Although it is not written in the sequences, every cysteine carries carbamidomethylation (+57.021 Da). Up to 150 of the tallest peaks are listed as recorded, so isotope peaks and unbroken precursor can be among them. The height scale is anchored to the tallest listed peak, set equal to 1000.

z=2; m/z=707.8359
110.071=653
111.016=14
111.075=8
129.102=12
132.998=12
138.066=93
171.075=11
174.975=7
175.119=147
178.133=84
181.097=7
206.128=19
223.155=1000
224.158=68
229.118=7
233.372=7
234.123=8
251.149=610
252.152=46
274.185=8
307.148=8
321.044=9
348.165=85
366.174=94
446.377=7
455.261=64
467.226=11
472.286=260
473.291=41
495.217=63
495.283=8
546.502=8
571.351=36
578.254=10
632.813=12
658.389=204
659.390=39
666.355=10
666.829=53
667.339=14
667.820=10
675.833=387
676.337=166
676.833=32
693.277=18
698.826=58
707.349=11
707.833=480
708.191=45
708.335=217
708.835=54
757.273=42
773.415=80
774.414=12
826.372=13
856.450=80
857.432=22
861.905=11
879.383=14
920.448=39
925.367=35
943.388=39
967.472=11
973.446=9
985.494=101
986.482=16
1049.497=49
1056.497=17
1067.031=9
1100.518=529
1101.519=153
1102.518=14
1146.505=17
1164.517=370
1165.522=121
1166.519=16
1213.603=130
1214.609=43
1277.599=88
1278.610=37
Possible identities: {"HIDEM(ox)DSVPTVR": "99%"}
Modifications: oxidation on M5
Elemental formula: C58H95N17O22S
Error: +1.0 ppm
Backbone bonds with an ion: 10 of 11
Protein's organism: Homo sapiens
Fragment assignments:
m/z 175.119: y1
m/z 274.185: y2
m/z 472.286: y4
m/z 571.351: y5
m/z 658.389: y6
m/z 773.415: y7
m/z 920.448: y8
m/z 1049.497: y9
m/z 1164.517: y10
m/z 1277.599: y11
m/z 251.149: b2
m/z 366.174: b3
m/z 495.217: b4
m/z 757.273: b6
m/z 943.388: b8
m/z 455.261: y4-NH3
m/z 856.450: y8-CH4SO
m/z 985.494: y9-CH4SO
m/z 1100.518: y10-CH4SO
m/z 1146.505: y10-H2O
m/z 1213.603: y11-CH4SO
m/z 348.165: b3-H2O
m/z 578.254: b5-CH4SO
m/z 693.277: b6-CH4SO
m/z 879.383: b8-CH4SO
m/z 925.367: b8-H2O
m/z 223.155: a2
m/z 467.226: a4
m/z 675.833: parent-CH4SO^2+
m/z 698.826: parent-H2O^2+
m/z 707.833: parent^2+
m/z 229.118: internal-ID
m/z 110.071: immonium H
m/z 111.075: immonium H M+1
m/z 224.158: a2 M+1
m/z 252.152: b2 M+1
m/z 473.291: y4 M+1
m/z 659.390: y6 M+1
m/z 676.337: parent-CH4SO^2+ M+1
m/z 676.833: parent-CH4SO^2+ M+2
m/z 708.335: parent^2+ M+1
m/z 708.835: parent^2+ M+2
m/z 774.414: y7 M+1
m/z 1101.519: y10-CH4SO M+1
m/z 1102.518: y10-CH4SO M+2
m/z 1165.522: y10 M+1
m/z 1166.519: y10 M+2
m/z 1214.609: y11-CH4SO M+1
m/z 1278.610: y11 M+1

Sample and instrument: Material from Homo sapiens was analysed. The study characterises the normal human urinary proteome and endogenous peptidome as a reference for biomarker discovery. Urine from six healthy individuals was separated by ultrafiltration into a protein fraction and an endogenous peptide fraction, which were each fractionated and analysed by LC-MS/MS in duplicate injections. Recorded for this sample: material: urine; clinical group: healthy; extract: protein fraction (ultrafiltration retentate, digested); fraction: fraction 6; method: LC-MS/MS, Q Exactive. Precursors were fragmented using HCD.